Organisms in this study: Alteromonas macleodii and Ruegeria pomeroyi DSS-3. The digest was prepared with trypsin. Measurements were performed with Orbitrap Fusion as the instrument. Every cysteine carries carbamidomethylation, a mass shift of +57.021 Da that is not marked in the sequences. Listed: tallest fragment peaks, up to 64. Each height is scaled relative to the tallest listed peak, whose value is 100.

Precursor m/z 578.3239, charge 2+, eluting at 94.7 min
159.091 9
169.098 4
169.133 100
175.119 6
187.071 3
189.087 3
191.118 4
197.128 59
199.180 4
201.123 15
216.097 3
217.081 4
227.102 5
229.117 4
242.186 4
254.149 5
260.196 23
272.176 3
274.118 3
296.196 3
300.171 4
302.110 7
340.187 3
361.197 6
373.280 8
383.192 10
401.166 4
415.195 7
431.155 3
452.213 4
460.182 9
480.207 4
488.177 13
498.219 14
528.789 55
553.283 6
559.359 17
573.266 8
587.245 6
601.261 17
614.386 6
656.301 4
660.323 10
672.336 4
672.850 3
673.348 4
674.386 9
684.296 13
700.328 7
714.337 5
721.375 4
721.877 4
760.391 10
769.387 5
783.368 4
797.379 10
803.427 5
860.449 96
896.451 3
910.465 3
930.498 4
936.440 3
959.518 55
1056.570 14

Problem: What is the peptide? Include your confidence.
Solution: VPVGEDWIIK
Reliability: 99%

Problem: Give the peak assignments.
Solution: imm(W) (159.091); a2 (169.133); int(GE) (187.071); b2 (197.128); y2-H2O (242.186); int(PVG) (254.149); y2 (260.196); int(WI-CO) (272.176); int(DW-CO) (274.118); b3 (296.196); int(WI) (300.171); int(DW) (302.110); y3 (373.280); int(PVGE) (383.192); int(VGED) (401.166); int(DWI) (415.195); int(EDW) (431.155); int(GEDW) (488.177); int(PVGED) (498.219); y9^2+ (528.789); y4 (559.359); y5 (674.386); int(PVGEDW) (684.296); b7 (783.368); y6 (803.427); y7 (860.449); b8 (896.451); y8 (959.518); y9 (1056.570)

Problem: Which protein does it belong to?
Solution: Hydroxypyruvate/pyruvate aldolase (SPO3686, Q5LM78, Ruegeria pomeroyi), residues 74 to 83.

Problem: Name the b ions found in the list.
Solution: b2, b3, b7 and b8.